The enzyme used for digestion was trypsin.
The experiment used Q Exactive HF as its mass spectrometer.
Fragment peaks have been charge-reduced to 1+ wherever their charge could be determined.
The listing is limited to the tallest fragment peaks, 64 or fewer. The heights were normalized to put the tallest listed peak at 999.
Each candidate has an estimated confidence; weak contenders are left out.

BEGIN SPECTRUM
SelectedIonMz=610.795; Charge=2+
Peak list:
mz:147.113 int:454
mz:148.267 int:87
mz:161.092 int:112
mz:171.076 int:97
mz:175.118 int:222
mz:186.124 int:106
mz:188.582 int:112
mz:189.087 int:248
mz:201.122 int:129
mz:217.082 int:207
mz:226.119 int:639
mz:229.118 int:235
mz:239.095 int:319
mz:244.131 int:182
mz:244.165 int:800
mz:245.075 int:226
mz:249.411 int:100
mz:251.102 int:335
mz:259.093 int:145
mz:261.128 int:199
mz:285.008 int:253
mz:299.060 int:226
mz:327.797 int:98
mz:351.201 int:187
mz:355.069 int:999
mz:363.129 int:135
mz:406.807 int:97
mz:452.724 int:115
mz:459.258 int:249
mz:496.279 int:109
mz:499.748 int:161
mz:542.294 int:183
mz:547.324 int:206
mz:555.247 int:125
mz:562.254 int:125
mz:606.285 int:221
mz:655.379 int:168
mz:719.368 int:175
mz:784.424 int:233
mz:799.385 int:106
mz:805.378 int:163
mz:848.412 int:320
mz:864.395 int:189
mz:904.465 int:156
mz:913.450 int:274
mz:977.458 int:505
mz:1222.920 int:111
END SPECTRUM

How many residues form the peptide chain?
Length: 11 residues.

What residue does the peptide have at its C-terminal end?
K = lysine.

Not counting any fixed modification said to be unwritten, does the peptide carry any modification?
Yep: oxidation on M7.

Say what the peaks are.
y1 +K at 147.113, y2 +P at 244.165, y4 +SQ at 459.258, y5 +M(ox) at 606.285, y6 +I at 719.368, y7 +E at 848.412, y8 +E at 977.458, b3 +GSV at 244.131, y5-CH4SO at 542.294, y6-CH4SO at 655.379, y7-CH4SO at 784.424, b3-H2O at 226.119, M(ox)SQ internal at 363.129

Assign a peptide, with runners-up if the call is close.
GSVEEIM(ox)SQPK
Match confidence: firm, 99%

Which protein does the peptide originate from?
Testis-expressed protein 2 (TEX2, Q8IWB9), residues 750 to 760.

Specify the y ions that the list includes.
y1, y2, y4, y5, y6, y7 and y8.

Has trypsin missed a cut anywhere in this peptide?
Zero.

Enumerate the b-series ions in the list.
b3.